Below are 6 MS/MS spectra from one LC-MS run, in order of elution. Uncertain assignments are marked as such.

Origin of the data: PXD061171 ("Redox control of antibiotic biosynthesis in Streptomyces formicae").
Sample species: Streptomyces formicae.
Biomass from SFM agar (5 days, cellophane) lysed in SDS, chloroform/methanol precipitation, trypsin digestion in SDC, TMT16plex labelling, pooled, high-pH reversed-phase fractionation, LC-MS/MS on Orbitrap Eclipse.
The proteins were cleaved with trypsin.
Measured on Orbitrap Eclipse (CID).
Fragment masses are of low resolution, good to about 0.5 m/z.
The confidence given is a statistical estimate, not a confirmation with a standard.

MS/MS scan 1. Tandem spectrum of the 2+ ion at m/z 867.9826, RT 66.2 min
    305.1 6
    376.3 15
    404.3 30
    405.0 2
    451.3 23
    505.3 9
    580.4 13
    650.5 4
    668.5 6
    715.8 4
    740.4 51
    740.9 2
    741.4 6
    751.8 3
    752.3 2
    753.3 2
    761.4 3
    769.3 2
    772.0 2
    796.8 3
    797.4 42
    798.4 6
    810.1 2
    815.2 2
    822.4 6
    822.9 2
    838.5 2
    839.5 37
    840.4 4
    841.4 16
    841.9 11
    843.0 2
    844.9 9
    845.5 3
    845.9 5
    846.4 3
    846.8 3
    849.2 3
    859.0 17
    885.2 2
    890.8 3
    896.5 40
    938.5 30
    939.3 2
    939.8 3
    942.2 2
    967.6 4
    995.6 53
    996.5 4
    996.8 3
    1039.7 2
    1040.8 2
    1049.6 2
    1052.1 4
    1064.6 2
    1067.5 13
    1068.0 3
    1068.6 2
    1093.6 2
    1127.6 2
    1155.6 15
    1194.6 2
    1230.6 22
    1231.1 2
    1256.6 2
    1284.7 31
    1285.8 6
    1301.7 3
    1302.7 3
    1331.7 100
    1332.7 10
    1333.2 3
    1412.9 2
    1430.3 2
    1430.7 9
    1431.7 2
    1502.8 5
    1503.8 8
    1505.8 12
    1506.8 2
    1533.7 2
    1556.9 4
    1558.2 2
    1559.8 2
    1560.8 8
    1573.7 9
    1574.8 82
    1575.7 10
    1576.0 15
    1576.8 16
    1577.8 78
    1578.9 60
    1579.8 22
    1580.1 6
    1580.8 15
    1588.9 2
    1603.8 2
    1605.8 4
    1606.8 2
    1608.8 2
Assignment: (tmtpro)-VTYEVVC(cam)EK(tmtpro) (confidence 99%)
Fragment annotation: 451.3 = y1 | 580.4 = y2 | 740.4 = y3 | 839.5 = y4 | 938.5 = y5 | 1067.5 = y6 | 1230.6 = y7 | 1331.7 = y8 | 404.3 = b1 | 505.3 = b2 | 668.5 = b3 | 797.4 = b4 | 896.5 = b5 | 995.6 = b6 | 1155.6 = b7 | 1284.7 = b8 | 822.4 = y4-NH3 | 1049.6 = y6-H2O | 650.5 = b3-H2O | 376.3 = a1 | 967.6 = a6 | 1127.6 = a7 | 859.0 = p-H2O++ | 798.4 = b4 M+1 | 840.4 = y4 M+1 | 996.5 = b6 M+1 | 1285.8 = b8 M+1 | 1332.7 = y8 M+1

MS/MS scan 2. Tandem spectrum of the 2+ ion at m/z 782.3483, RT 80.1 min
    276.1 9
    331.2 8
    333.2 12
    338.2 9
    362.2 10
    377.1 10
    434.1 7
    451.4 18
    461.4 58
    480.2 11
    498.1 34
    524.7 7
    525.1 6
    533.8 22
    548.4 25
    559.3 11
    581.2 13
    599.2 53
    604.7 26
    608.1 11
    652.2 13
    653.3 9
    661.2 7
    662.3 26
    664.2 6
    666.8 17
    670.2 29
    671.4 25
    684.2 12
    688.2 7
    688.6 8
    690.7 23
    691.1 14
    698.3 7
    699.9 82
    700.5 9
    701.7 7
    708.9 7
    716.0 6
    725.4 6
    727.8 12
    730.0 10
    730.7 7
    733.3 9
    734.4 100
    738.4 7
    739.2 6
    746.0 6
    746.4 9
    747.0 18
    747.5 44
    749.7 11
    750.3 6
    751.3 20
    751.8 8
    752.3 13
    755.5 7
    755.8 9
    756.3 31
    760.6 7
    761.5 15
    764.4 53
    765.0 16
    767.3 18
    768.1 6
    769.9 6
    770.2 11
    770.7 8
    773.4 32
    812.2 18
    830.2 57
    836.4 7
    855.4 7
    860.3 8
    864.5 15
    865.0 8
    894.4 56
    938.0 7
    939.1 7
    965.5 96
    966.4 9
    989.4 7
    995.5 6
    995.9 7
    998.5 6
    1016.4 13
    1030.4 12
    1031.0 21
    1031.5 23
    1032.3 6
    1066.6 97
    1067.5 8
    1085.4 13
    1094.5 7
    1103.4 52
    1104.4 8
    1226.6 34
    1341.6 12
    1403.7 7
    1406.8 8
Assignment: (tmtpro)-GVSWC(cam)ATC(cam)DGF (confidence 99%)
Fragment annotation: 338.2 = y3 | 498.1 = y4 | 599.2 = y5 | 670.2 = y6 | 830.2 = y7 | 1016.4 = y8 | 1103.4 = y9 | 362.2 = b1 | 461.4 = b2 | 548.4 = b3 | 734.4 = b4 | 894.4 = b5 | 965.5 = b6 | 1066.6 = b7 | 1226.6 = b8 | 1341.6 = b9 | 480.2 = y4-H2O | 581.2 = y5-H2O | 998.5 = y8-H2O | 1085.4 = y9-H2O | 773.4 = p-H2O++ | 966.4 = b6 M+1 | 1067.5 = b7 M+1 | 1104.4 = y9 M+1

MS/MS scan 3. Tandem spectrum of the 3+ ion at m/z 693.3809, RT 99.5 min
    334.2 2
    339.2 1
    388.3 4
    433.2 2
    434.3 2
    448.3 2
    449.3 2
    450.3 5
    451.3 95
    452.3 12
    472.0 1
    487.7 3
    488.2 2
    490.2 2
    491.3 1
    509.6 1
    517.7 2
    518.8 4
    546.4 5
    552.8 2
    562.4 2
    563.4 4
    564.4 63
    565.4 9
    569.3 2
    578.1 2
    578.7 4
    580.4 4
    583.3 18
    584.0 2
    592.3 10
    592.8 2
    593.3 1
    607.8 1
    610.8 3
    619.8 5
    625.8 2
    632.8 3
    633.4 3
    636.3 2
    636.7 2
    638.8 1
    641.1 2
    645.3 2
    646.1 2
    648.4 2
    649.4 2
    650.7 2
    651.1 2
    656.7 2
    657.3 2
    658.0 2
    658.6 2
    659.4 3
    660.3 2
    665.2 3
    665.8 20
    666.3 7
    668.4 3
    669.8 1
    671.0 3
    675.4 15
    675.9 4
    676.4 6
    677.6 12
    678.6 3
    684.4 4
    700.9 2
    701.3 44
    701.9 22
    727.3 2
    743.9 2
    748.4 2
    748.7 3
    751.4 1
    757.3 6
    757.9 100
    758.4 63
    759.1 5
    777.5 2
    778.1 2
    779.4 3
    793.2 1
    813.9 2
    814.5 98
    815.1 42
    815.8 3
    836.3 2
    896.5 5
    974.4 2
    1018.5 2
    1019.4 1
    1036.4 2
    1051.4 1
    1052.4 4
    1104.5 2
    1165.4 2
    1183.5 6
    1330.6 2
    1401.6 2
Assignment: (tmtpro)-N(deam)EVGDDTFFAILK(tmtpro) (confidence 95%)
Fragment annotation: 451.3 = y1 | 564.4 = y2 | 677.6 = y3 | 648.4 = b3 | 1036.4 = b7 | 518.8 = b7++ | 1183.5 = b8 | 592.3 = b8++ | 665.8 = b9++ | 1401.6 = b10 | 701.3 = b10++ | 757.9 = b11++ | 814.5 = b12++ | 546.4 = y2-H2O | 583.3 = b8-H2O++ | 452.3 = y1 M+1 | 565.4 = y2 M+1 | 678.6 = y3 M+1

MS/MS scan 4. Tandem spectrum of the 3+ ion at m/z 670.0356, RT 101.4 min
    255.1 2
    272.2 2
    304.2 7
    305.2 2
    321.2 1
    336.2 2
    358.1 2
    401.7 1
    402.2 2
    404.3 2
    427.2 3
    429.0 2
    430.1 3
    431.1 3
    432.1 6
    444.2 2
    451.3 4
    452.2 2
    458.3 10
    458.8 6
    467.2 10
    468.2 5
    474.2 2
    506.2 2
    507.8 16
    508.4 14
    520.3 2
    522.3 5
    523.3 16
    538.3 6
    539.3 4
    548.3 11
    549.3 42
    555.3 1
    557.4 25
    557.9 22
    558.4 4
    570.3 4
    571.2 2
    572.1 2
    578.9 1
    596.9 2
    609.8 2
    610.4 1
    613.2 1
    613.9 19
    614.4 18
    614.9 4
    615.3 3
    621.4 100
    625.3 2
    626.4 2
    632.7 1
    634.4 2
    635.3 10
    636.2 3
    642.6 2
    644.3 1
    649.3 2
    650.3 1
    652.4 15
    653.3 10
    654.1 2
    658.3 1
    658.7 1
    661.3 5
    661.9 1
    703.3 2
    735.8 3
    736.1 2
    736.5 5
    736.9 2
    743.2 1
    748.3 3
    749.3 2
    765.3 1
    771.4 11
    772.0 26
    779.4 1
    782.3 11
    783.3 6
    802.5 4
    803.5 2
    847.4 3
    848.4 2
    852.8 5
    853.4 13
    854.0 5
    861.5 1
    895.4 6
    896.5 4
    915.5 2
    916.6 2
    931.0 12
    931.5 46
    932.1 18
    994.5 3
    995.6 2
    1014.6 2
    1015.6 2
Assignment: (tmtpro)-VPSDVLVVLDEAYRE (confidence 90%)
Fragment annotation: 304.2 = y2 | 467.2 = y3 | 538.3 = y4 | 782.3 = y6 | 895.4 = y7 | 994.5 = y8 | 802.5 = b5 | 915.5 = b6 | 458.3 = b6++ | 1014.6 = b7 | 507.8 = b7++ | 557.4 = b8++ | 613.9 = b9++ | 771.4 = b12++ | 853.4 = b13++ | 931.5 = b14++ | 649.3 = y5-H2O | 570.3 = b3-H2O | 548.3 = b8-H2O++ | 783.3 = y6 M+1 | 803.5 = b5 M+1 | 896.5 = y7 M+1 | 1015.6 = b7 M+1

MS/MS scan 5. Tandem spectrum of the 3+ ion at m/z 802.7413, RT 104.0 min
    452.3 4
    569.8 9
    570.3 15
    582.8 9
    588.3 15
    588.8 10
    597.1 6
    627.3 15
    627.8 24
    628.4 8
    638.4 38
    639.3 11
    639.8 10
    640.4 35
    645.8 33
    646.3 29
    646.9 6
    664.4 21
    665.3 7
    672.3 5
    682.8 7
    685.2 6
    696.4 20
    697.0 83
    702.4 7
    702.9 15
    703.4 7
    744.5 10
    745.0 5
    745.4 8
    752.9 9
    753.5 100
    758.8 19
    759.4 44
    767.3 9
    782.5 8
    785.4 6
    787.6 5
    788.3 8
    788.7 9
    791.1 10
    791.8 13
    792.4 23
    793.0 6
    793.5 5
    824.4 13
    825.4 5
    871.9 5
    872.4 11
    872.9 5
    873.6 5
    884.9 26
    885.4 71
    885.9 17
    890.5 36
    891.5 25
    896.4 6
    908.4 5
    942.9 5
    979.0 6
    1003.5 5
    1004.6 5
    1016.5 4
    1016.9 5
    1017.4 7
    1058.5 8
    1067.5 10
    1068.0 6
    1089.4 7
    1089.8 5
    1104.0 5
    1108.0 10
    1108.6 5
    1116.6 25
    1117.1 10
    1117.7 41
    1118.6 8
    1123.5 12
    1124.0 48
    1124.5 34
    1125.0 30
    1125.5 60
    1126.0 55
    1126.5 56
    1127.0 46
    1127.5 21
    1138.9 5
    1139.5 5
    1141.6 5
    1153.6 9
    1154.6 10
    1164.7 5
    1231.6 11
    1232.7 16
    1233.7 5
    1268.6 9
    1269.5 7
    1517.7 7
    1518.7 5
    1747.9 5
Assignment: no peptide assigned

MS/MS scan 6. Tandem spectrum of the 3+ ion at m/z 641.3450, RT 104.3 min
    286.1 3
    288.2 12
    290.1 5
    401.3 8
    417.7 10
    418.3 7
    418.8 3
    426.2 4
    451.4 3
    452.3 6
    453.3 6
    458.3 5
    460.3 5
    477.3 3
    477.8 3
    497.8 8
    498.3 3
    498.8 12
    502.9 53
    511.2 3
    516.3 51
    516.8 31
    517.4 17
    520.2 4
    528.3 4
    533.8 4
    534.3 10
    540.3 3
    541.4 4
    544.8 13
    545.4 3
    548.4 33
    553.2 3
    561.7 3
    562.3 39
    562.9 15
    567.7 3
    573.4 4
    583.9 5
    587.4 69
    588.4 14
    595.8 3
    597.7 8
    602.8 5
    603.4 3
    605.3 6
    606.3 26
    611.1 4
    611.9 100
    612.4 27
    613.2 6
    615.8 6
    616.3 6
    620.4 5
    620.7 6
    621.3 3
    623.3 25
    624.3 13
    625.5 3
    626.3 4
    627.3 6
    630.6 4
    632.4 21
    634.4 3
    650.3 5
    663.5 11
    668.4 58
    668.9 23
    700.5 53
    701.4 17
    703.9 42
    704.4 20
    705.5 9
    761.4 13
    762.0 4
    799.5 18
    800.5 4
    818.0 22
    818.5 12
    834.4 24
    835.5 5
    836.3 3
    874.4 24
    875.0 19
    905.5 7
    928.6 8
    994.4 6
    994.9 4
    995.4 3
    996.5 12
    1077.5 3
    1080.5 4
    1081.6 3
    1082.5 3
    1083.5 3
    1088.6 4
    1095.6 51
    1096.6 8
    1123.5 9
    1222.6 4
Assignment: (tmtpro)-LTDAEC(cam)EVLADLLR (confidence 99%)
Fragment annotation: 288.2 = y2 | 401.3 = y3 | 516.3 = y4 | 587.4 = y5 | 700.5 = y6 | 799.5 = y7 | 928.6 = y8 | 1088.6 = y9 | 544.8 = y9++ | 418.3 = b1 | 634.4 = b3 | 834.4 = b5 | 994.4 = b6 | 1123.5 = b7 | 562.3 = b7++ | 1222.6 = b8 | 611.9 = b8++ | 668.4 = b9++ | 703.9 = b10++ | 761.4 = b11++ | 818.0 = b12++ | 874.4 = b13++ | 498.3 = y4-H2O | 606.3 = a3 | 588.4 = y5 M+1 | 701.4 = y6 M+1 | 800.5 = y7 M+1 | 835.5 = b5 M+1